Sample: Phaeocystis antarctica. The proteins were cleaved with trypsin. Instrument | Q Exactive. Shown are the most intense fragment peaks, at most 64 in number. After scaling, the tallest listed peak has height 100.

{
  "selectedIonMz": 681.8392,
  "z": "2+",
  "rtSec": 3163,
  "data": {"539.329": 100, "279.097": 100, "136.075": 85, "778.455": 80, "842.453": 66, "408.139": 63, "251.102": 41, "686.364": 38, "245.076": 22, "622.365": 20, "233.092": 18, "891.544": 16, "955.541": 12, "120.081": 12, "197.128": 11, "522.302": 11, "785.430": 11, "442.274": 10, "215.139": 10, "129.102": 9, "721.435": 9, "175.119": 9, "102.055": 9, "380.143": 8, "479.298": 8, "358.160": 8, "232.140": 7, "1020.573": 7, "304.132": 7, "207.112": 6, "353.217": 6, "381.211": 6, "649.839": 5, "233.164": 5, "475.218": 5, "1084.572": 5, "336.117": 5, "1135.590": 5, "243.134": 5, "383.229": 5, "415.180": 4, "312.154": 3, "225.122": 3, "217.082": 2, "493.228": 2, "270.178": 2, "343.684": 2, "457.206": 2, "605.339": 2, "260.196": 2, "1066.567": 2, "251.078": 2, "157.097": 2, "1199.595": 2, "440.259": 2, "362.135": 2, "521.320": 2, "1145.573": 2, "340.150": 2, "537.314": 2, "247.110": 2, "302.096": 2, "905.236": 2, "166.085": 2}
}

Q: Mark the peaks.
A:
y1: 175.119
y2: 232.140
y4: 442.274
y5: 539.329
y6: 686.364
y6²⁺: 343.684
y7: 785.430
y8: 842.453
y9: 955.541
y10: 1084.572
y11: 1199.595
b2: 279.097
b3: 408.139
y5-NH3: 522.302
y6-CH4SO: 622.365
y7-CH4SO: 721.435
y8-CH4SO: 778.455
y9-CH4SO: 891.544
y10-H2O: 1066.567
a2: 251.102
a3: 380.143
precursor-CH4SO²⁺: 649.839
GV-CO internal: 129.102
GV internal: 157.097
EI-CO internal: 215.139
DE-CO internal: 217.082
EI-H2O internal: 225.122
EI internal: 243.134
DE internal: 245.076
VM[Oxidation] internal: 247.110
GVM[Oxidation] internal: 304.132
DEI-H2O internal: 340.150
DEI internal: 358.160
DEIG internal: 415.180
E immonium: 102.055
Y immonium: 136.075

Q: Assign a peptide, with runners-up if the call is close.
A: {"YDEIGVM[Oxidation]PPLGR": 0.99}

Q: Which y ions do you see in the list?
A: y1, y2, y4, y5, y6, y7, y8, y9, y10 and y11.